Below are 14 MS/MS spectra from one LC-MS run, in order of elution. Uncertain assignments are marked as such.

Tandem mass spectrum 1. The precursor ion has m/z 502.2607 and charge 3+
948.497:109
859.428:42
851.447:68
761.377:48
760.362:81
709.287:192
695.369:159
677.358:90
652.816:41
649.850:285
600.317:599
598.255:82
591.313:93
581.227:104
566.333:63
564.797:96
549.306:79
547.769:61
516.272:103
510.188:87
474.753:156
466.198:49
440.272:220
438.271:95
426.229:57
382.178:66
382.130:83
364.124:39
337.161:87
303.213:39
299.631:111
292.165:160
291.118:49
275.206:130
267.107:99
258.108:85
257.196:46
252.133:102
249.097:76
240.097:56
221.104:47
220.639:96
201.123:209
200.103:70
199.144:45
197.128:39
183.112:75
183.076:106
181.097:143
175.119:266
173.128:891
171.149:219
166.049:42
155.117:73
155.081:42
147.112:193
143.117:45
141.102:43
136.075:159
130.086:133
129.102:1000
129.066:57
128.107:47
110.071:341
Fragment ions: 175.119 is y1 +R | 303.213 is y2 +K | 440.272 is y3 +H | 220.639 is y3^2 | 851.447 is y7 | 426.229 is y7^2 | 948.497 is y8 +P | 474.753 is y8^2 | 201.123 is b2 +TV | 183.112 is b2-H2O | 173.128 is a2 | 110.071 is imm H
Suggested sequence: TVAPM[Carbamidomethyl]PPAQDHKR
Assignment confidence: 70%
Precursor neutral mass: 1503.760 Da

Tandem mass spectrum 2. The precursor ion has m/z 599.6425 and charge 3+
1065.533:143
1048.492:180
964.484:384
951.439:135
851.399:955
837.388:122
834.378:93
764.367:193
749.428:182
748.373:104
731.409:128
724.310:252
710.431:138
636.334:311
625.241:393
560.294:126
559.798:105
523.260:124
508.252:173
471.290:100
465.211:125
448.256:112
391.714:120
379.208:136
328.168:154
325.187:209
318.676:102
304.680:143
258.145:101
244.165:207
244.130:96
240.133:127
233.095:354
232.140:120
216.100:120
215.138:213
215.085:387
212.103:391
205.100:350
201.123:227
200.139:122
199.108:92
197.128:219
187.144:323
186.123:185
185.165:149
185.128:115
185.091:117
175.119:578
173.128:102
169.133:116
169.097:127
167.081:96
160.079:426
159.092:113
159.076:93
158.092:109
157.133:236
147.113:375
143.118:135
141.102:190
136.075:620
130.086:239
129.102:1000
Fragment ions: 147.113 is y1 +K | 465.211 is y4 +C[Carbamidomethyl]SA | 625.241 is y5 +C[Carbamidomethyl] | 724.310 is y6 +V | 837.388 is y7 +L | 951.439 is y8 +N | 1048.492 is y9 +P | 186.123 is b1 +[Carbamidomethyl]-K | 523.260 is b4 +AHE | 318.676 is b5^2 +I | 749.428 is b6 +L | 129.102 is y1-H2O | 130.086 is y1-NH3 | 200.139 is y2-H2O | 201.123 is y2-NH3 | 240.133 is b2-NH3 | 325.187 is int. LPN
Suggested sequence: [Carbamidomethyl]-KAHEILPNLVC[Carbamidomethyl]C[Carbamidomethyl]SAK
Assignment confidence: 65%
Other possibilities: K[Carbamidomethyl]AHEILPNLVC[Carbamidomethyl]C[Carbamidomethyl]SAK (10%)
Positional isomers that this scan does not fully resolve.
Precursor neutral mass: 1795.906 Da

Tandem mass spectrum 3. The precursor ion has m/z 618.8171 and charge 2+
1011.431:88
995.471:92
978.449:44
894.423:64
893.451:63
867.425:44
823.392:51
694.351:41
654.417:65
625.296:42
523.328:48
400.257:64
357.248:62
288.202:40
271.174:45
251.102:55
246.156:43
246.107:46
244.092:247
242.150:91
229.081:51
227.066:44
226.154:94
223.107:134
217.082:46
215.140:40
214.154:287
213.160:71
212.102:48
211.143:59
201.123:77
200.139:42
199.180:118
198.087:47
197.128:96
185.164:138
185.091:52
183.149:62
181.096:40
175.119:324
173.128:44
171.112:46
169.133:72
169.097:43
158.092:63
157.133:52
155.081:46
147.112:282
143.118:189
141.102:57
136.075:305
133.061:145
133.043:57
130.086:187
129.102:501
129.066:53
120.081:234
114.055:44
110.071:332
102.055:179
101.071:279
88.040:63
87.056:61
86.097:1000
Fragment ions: 175.119 is y1 +R | 246.156 is y2 +A | 625.296 is y5 +YSE | 867.425 is y7 +LE | 995.471 is y8 +Q | 129.066 is b1 +[Carbamidomethyl]-A | 242.150 is b2 +I | 158.092 is y1-NH3 | 978.449 is y8-NH3 | 101.071 is a1 | 214.154 is a2 | 86.097 is imm L/I | 102.055 is imm E | 136.075 is imm Y
Suggested sequence: [Carbamidomethyl]-AIQLEYSEAR
Assignment confidence: 65%
Precursor neutral mass: 1235.620 Da

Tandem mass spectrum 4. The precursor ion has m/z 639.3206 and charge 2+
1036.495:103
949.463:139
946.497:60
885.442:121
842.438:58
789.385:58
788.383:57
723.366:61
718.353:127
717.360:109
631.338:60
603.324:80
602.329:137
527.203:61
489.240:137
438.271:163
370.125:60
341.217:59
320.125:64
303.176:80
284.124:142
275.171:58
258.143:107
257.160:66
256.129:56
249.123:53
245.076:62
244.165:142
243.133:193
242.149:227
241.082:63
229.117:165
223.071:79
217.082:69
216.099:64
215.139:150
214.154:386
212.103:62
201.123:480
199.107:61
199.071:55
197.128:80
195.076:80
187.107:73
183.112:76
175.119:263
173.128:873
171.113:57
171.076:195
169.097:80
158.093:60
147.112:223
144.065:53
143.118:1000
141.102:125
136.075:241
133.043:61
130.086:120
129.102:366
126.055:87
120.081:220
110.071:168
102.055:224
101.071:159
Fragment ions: 147.112 is y1 +K | 723.366 is y6 | 949.463 is y8 +PE | 1036.495 is y9 +S | 171.113 is b1 +[Carbamidomethyl]-I | 242.149 is b2 +A | 129.102 is y1-H2O | 130.086 is y1-NH3 | 143.118 is a1 | 214.154 is a2 | 256.129 is int. ASP | 284.124 is int. PEG | 101.071 is imm Q | 102.055 is imm E | 136.075 is imm Y
Suggested sequence: [Carbamidomethyl]-IASPEGQDYLK
Assignment confidence: 75%
Precursor neutral mass: 1276.627 Da

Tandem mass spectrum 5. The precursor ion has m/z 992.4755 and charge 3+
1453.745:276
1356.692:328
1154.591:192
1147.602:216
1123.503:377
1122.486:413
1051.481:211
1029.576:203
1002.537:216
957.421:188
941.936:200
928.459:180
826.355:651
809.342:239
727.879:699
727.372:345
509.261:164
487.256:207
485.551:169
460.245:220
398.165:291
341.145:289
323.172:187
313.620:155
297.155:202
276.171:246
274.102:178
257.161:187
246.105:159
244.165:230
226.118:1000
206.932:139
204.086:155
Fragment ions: 1002.537 is y9 | 1356.692 is y13 | 1453.745 is y14 +P | 727.372 is y14^2 | 226.118 is b4^2 | 826.355 is b7 +NTC[Carbamidomethyl] | 1051.481 is b9 +PQ | 1122.486 is b10 +A | 257.161 is y2-H2O | 297.155 is int. PQA | 323.172 is int. PPGA | 341.145 is int. PQD | 398.165 is int. PQDG | 727.879 is y14^2 13C
Suggested sequence: IAHENTC[Carbamidomethyl]PQAPQDGPPGAEEAALETLQK as its M+3 isotope
Assignment confidence: 85%
Modifications: carbamidomethylation on C7
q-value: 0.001
Protein match: Probable ATP-dependent RNA helicase DHX34 (DHX34, Q14147)
Precursor neutral mass: 2974.405 Da (M+3 peak)
Order not shown by the fragments: I1-E4, N5-C7, P8-Q9, P11-G14, P16-E19, E20-K28

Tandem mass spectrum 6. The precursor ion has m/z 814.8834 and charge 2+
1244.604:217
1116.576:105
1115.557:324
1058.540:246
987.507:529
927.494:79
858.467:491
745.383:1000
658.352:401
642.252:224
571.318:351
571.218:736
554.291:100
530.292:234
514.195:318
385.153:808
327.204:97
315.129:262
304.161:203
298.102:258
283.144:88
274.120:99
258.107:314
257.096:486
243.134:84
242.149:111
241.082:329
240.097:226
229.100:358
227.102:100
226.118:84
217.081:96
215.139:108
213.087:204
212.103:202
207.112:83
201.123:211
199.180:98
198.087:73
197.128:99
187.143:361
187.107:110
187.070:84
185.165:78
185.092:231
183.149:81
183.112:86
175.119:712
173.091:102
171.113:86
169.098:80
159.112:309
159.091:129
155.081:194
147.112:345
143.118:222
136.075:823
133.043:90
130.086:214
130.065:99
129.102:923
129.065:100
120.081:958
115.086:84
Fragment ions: 175.119 is y1 +R | 304.161 is y2 +E | 571.318 is y5 +PAV | 658.352 is y6 +S | 745.383 is y7 +S | 858.467 is y8 +I | 987.507 is y9 +E | 1058.540 is y10 +A | 1115.557 is y11 +G | 1244.604 is y12 +E | 257.096 is b2 +C[Pyro-carbamidomethyl]L | 385.153 is b3 +Q | 514.195 is b4 +E | 571.218 is b5 +G | 642.252 is b6 +A | 554.291 is y5-NH3 | 229.100 is a2 | 129.065 is int. GA | 143.118 is int. AV-CO | 169.098 is int. PA | 171.113 is int. AV | 183.112 is int. IS-H2O | 185.092 is int. SP | 187.070 is int. EG | 201.123 is int. IS | 215.139 is int. EI-CO | 240.097 is int. QE-H2O | 242.149 is int. LQ | 243.134 is int. EI | 258.107 is int. QE | 315.129 is int. QEG
Suggested sequence: C[Pyro-carbamidomethyl]LQEGAEISSPAVER
Assignment confidence: 75%
Precursor neutral mass: 1627.752 Da

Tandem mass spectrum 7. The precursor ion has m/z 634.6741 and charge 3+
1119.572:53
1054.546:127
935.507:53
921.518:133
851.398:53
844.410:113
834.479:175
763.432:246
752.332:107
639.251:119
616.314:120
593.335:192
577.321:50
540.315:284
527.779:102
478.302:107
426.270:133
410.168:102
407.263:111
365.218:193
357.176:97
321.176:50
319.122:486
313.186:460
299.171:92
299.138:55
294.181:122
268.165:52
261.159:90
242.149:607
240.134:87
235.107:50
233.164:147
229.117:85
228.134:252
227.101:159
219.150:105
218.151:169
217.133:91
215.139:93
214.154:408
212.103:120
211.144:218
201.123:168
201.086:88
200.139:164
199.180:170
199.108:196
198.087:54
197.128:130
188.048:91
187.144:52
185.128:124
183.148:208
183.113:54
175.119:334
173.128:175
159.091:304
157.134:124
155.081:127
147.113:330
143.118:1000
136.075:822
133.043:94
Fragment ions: 147.113 is y1 +K | 218.151 is y2 +A | 365.218 is y3 +F | 183.113 is y3^2 | 478.302 is y4 +I | 593.335 is y5 +D | 763.432 is y7 +GL | 834.479 is y8 +A | 242.149 is b2 +[Carbamidomethyl]-LA | 313.186 is b3 +A | 426.270 is b4 +L | 540.315 is b5 +N | 200.139 is y2-H2O | 201.123 is y2-NH3 | 1119.572 is y11-NH3 | 143.118 is a1 | 214.154 is a2 | 157.134 is int. AL-CO | 185.128 is int. AL | 199.108 is int. PE-CO | 212.103 is int. NP | 227.101 is int. PE | 228.134 is int. LN | 229.117 is int. LD | 233.164 is int. IF-CO | 261.159 is int. IF | 299.171 is int. ALN | 357.176 is int. AGLD
Suggested sequence: [Carbamidomethyl]-LAALNPESNTAGLDIFAK
Assignment confidence: 75%
Precursor neutral mass: 1901.000 Da

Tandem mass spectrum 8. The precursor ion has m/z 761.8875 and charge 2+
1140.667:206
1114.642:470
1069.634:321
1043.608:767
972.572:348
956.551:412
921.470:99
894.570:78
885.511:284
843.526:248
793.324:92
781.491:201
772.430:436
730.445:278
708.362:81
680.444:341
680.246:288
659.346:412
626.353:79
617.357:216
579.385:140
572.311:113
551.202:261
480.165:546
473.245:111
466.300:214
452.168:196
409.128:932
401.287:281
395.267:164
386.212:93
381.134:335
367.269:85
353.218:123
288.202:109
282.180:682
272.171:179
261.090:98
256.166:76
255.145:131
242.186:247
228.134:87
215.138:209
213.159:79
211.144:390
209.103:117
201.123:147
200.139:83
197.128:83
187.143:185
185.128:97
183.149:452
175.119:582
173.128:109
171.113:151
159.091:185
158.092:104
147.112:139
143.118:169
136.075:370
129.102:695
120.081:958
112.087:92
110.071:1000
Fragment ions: 175.119 is y1 +R | 288.202 is y2 +L | 401.287 is y3 +L | 617.357 is y5 +TD | 730.445 is y6 +I | 843.526 is y7 +I | 972.572 is y8 +E | 1043.608 is y9 +A | 1114.642 is y10 +A | 626.353 is y11^2 +H | 409.128 is b3 +C[Carbamidomethyl]Q[Ammonia-loss]H | 480.165 is b4 +A | 551.202 is b5 +A | 680.246 is b6 +E | 793.324 is b7 +I | 158.092 is y1-NH3 | 381.134 is a3 | 452.168 is a4 | 187.143 is int. IT-CO | 197.128 is int. IT-H2O | 209.103 is int. HA | 215.138 is int. IT | 110.071 is imm H | 112.087 is imm R-NH3
Suggested sequence: C[Carbamidomethyl]Q[Ammonia-loss]HAAEIITDLLR
Assignment confidence: 90%
Modifications: carbamidomethylation on C1 and ammonia loss on Q2
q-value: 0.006
Protein match: Far upstream element-binding protein 1 (FUBP1, Q96AE4)
Precursor neutral mass: 1521.760 Da
Order not shown by the fragments: C1-Q2, T9-D10

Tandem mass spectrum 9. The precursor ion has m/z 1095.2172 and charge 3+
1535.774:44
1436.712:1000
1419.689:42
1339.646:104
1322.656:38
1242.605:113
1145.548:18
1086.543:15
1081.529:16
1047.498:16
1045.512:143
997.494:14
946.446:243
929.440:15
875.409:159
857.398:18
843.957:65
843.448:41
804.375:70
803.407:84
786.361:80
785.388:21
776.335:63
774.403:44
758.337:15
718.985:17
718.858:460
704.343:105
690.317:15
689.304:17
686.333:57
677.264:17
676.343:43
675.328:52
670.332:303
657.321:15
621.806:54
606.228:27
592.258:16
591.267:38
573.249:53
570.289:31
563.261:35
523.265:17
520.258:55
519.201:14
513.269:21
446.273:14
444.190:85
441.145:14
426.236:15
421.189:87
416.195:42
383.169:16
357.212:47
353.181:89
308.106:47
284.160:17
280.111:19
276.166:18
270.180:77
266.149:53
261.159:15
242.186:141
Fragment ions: 276.166 is y2 +TR | 446.273 is y4 +AV | 774.403 is y7 +AQE | 1145.548 is y10 +NQE | 1242.605 is y11 +P | 621.806 is y11^2 | 1339.646 is y12 +P | 670.332 is y12^2 | 1436.712 is y13 +P | 718.858 is y13^2 | 1535.774 is y14 +V | 270.180 is b2 +[Carbamidomethyl]-VL | 357.212 is b3 +S | 675.328 is b7 | 804.375 is b8 +E | 875.409 is b9 +A | 946.446 is b10 +A | 1045.512 is b11 +V | 1419.689 is y13-NH3 | 426.236 is b4-H2O | 513.269 is b5-H2O | 570.289 is b6-H2O | 657.321 is b7-H2O | 786.361 is b8-H2O | 857.398 is b9-H2O | 242.186 is a2 | 261.159 is int. FL | 266.149 is int. VPS-H2O | 280.111 is int. C[Carbamidomethyl]F-CO | 284.160 is int. VPS | 308.106 is int. C[Carbamidomethyl]F | 421.189 is int. C[Carbamidomethyl]FL | 444.190 is int. PSVC[Carbamidomethyl] | 520.258 is int. VC[Carbamidomethyl]FL | 704.343 is int. PSVC[Carbamidomethyl]FL
Suggested sequence: [Carbamidomethyl]-VLSSSGSEAAVPSVC[Carbamidomethyl]FLVPPPNQEAQEAVTR
Assignment confidence: 75%
Precursor neutral mass: 3282.630 Da

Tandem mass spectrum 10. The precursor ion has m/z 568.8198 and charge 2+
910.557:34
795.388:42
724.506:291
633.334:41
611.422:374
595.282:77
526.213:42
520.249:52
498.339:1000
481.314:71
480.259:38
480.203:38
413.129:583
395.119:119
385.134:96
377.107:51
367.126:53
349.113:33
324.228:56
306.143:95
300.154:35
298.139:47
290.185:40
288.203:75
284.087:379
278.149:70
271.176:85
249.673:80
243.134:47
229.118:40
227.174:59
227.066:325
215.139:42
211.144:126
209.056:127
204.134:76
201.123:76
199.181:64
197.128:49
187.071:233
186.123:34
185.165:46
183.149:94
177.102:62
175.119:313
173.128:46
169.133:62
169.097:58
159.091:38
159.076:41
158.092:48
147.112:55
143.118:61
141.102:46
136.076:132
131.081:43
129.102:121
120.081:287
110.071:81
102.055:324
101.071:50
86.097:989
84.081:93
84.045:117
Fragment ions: 175.119 is y1 +R | 288.203 is y2 +L | 498.339 is y4 +PI | 611.422 is y5 +L | 724.506 is y6 +L | 227.066 is b2 +EN[Ammonia-loss] | 284.087 is b3 +G | 413.129 is b4 +E | 526.213 is b5 +L | 158.092 is y1-NH3 | 271.176 is y2-NH3 | 481.314 is y4-NH3 | 209.056 is b2-H2O | 395.119 is b4-H2O | 102.055 is a1 | 385.134 is a4 | 159.076 is int. GE-CO | 183.149 is int. LP-CO | 187.071 is int. GE | 199.181 is int. LL-CO | 211.144 is int. LP | 215.139 is int. EL-CO | 227.174 is int. LL | 243.134 is int. EL | 300.154 is int. GEL | 324.228 is int. LLP | 84.045 is imm E-H2O | 86.097 is imm L/I
Suggested sequence: EN[Ammonia-loss]GELLPILR
Assignment confidence: 75%
Precursor neutral mass: 1135.625 Da

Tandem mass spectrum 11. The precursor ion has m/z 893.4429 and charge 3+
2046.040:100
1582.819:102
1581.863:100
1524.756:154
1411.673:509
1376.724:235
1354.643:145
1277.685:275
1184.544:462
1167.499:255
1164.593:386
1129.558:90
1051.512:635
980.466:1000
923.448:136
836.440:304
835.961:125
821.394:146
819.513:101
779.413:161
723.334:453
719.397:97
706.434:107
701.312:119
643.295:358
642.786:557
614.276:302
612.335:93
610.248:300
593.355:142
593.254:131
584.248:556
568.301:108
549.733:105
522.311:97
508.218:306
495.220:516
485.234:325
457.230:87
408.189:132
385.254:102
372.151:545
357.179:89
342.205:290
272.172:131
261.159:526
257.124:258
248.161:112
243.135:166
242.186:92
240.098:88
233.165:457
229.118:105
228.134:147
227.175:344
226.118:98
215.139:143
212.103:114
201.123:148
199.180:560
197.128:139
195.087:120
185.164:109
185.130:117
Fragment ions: 248.161 is y2 +TK | 408.189 is y3 +C[Carbamidomethyl] | 495.220 is y4 +S | 610.248 is y5 +D | 723.334 is y6 +L | 923.448 is y8 +SL | 980.466 is y9 +G | 1051.512 is y10 +A | 1164.593 is y11 +I | 1277.685 is y12 +I | 1376.724 is y13 +V | 257.124 is b2 +[Carbamidomethyl]-AQ | 372.151 is b3 +D | 485.234 is b4 +I | 614.276 is b5 +E | 240.098 is b2-NH3
Suggested sequence: [Carbamidomethyl]-AQDIEAGDGTTSVVIIAGSLLDSC[Carbamidomethyl]TK
Assignment confidence: 70%
Precursor neutral mass: 2677.307 Da

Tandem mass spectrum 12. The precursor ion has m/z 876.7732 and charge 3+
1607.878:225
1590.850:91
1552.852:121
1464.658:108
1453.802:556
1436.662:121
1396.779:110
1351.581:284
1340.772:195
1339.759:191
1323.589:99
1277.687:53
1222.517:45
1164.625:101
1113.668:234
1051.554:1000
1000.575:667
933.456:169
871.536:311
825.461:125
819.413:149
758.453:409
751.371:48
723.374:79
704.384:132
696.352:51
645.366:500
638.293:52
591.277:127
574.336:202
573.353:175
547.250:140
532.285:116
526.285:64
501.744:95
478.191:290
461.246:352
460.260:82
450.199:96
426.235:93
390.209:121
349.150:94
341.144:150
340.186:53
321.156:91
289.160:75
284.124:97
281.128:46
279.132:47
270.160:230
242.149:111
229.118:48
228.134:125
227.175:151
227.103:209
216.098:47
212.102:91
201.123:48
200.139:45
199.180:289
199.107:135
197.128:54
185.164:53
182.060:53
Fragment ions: 825.461 is y6 | 1051.554 is y8 +PE | 526.285 is y8^2 | 1164.625 is y9 +I | 460.260 is b3 +[Carbamidomethyl]-RVF | 573.353 is b4 +I | 704.384 is b5 +M | 819.413 is b6 +D | 933.456 is b7 +N | 547.250 is b8^2 +C[Carbamidomethyl] | 1222.517 is b9 +E | 1351.581 is b10 +E | 1464.658 is b11 +L | 532.285 is y4-NH3 | 645.366 is y5-NH3 | 1436.662 is a11 | 340.186 is int. IPE
Suggested sequence: [Carbamidomethyl]-RVFIMDNC[Carbamidomethyl]EELIPEYLNFIR
Assignment confidence: 60%
Precursor neutral mass: 2627.298 Da

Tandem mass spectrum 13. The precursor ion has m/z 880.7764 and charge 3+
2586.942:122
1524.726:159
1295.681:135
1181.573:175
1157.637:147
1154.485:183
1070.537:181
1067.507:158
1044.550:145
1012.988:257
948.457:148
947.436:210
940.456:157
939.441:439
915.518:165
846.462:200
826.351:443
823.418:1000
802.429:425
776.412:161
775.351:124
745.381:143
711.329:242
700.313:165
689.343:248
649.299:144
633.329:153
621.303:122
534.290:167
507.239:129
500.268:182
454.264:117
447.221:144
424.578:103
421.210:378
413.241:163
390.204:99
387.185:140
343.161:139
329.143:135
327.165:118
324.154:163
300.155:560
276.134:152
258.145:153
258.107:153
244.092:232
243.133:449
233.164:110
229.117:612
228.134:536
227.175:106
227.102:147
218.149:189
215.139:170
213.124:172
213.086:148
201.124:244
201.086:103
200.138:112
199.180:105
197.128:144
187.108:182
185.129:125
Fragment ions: 507.239 is y5 | 711.329 is y7 +GF | 826.351 is y8 +D | 939.441 is y9 +L | 1181.573 is y11 +NK | 1070.537 is y19^2 | 258.145 is b3 +SAV | 387.185 is b4 +E | 500.268 is b5 +L | 948.457 is y17-NH3^2
Suggested sequence: SAVELVQEFLNDLNKLDGFGDSTK as its M+1 isotope
Assignment confidence: 75%
Other possibilities: SAVELVQEFLN[Deamidated]DLNKLDGFGDSTK (15%)
A deamidated peptide is hard to tell from a heavier isotope of the unmodified one.
Protein match: Protein zwilch homolog (ZWILCH, Q9H900)
Precursor neutral mass: 2639.307 Da (M+1 peak)

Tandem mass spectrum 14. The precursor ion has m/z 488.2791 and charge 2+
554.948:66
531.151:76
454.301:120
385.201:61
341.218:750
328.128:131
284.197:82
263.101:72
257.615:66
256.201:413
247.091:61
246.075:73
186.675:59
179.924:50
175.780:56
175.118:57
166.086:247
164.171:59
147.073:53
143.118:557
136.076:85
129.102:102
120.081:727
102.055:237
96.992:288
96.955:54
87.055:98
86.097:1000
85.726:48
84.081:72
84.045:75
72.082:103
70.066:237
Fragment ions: 166.086 is y1 +F | 284.197 is b2 +[Carbamidomethyl]-IL | 341.218 is b3 +G | 454.301 is b4 +L | 263.101 is y2-NH3 | 143.118 is a1 | 256.201 is a2 | 84.045 is imm E-H2O | 86.097 is imm L/I | 87.055 is imm N | 102.055 is imm E | 120.081 is imm F
Suggested sequence: [Carbamidomethyl]-ILGLLENF
Assignment confidence: 40%
Precursor neutral mass: 974.544 Da

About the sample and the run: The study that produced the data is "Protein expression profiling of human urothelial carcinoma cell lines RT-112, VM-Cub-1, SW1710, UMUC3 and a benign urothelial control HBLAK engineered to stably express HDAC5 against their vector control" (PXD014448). Material from Homo sapiens was analysed. The proteins were cleaved with trypsin. Data were collected with HCD fragmentation on Q Exactive.